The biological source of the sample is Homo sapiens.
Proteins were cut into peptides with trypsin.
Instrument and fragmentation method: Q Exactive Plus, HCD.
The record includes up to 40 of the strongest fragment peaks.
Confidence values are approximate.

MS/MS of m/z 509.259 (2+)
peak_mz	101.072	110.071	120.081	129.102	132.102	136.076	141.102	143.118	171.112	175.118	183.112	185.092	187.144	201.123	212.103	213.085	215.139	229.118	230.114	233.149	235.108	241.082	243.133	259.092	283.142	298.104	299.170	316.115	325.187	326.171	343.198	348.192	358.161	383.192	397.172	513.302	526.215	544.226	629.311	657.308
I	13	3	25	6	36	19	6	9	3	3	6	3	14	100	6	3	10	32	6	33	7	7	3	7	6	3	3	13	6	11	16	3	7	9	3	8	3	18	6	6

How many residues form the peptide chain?
It has 9 residues.

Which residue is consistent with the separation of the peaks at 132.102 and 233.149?
The peaks are 101.047 apart, matching threonine (T) with residue mass 101.048.

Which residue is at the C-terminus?
L/I = leucine or isoleucine.

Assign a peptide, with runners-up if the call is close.
DLEEGIQTL
Confidence in the match: 0.99
Lower-ranked matches: none close

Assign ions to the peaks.
- 132.102: y1
- 233.149: y2
- 229.118: b2
- 358.161: b3
- 544.226: b5
- 657.308: b6
- 215.139: y2-H2O
- 343.198: y3-H2O
- 513.302: y5-H2O
- 526.215: b5-H2O
- 201.123: a2
- 629.311: a6
- 143.118: GI-CO internal
- 171.112: GI internal
- 212.103: QT-H2O internal
- 230.114: QT internal
- 241.082: EE-H2O internal
- 243.133: LE internal
- 259.092: EE internal
- 298.104: EEG-H2O internal
- 299.170: GIQ internal
- 316.115: EEG internal
- 101.072: immonium Q

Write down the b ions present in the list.
b2, b3, b5 and b6.

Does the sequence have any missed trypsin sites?
Missed cleavages: none.

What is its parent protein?
Somatotropin (GH1, P01241), residues 142 to 150 (other genes whose proteins hold it: 3).

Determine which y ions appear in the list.
y1 and y2.